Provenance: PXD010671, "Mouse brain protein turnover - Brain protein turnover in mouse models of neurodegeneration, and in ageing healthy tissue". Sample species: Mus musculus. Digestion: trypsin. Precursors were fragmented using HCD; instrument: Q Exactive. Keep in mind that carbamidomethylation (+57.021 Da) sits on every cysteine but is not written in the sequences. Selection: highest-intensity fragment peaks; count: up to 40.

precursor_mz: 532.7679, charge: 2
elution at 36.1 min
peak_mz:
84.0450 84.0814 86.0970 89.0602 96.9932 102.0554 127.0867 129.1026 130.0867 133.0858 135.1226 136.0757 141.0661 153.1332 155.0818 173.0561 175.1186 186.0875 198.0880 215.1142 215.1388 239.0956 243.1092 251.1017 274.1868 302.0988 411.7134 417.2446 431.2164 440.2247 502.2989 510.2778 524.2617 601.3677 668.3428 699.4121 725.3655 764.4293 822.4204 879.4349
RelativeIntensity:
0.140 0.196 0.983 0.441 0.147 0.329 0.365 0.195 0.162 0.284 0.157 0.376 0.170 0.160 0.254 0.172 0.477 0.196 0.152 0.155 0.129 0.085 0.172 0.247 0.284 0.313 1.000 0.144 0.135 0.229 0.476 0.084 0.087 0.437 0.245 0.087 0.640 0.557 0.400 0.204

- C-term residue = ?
  That is lysine (K).

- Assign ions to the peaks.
  135.1226 [y1-H2O], 153.1332 [y1], 186.0875 [b3], 215.1142 [a4], 243.1092 [b4], 411.7134 [y9^2], 431.2164 [y10-H2O^2], 440.2247 [y10^2], 510.2778 [y5], 668.3428 [y7], 725.3655 [y8], 822.4204 [y9], 879.4349 [y10]

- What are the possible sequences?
  GGAGPGGTGGGWK[Label:13C(6)] (confidence 99%)

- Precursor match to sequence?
  From the calculated m/z, 532.7644, an error of +6.6 ppm follows.